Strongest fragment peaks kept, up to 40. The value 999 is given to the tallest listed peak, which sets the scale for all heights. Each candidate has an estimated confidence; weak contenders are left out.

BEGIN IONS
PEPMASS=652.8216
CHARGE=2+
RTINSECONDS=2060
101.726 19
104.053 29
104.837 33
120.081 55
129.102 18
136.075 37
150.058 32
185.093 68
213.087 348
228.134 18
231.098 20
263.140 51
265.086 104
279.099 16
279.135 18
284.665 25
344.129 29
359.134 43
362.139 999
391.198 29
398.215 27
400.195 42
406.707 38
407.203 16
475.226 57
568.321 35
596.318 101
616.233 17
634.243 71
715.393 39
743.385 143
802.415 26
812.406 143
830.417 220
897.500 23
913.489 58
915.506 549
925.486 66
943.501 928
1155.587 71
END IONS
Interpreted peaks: 150.058 = y1 +M, 265.086 = y2 +D, 362.139 = y3 +P, 475.226 = y4 +L, 400.195 = b3 +ERN, 596.318 = b5 +PV, 743.385 = b6 +F, 830.417 = b7 +S, 943.501 = b8 +L, 1155.587 = b10 +PD, 344.129 = y3-H2O, 812.406 = b7-H2O, 406.707 = b7-H2O++, 407.203 = b7-NH3++, 925.486 = b8-H2O, 568.321 = a5, 715.393 = a6, 915.506 = a8, 185.093 = PD-CO internal, 213.087 = PD internal, 104.053 = immonium M, 120.081 = immonium F
Possible identities:
1) ERNPVFSLPDM (prob. 99%)
PTMs: none; Elemental formula: C57H89N15O18S; Monoisotopic mass: 1303.6231 Da; Neutral mass: 1303.629 Da; Cleavage: one end was not made by the enzyme; Stretches of unproven order: E1-N3, P4-V5

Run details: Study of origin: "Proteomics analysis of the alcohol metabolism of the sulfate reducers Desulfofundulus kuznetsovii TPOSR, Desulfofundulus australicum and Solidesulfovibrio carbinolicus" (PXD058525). Recorded for this sample: organism: Desulfofundulus kuznetsovii; strain: TPOSR; material: cells; genotype: wild type; treatment: electron donor: butanol; dose: 5 mM; medium: sulfate basal medium with cobalt and vitamin B12; time: mid-exponential phase; setting: 55 °C. Digestion enzyme: trypsin. The spectra come from Orbitrap Exploris 480, and fragmentation was by HCD.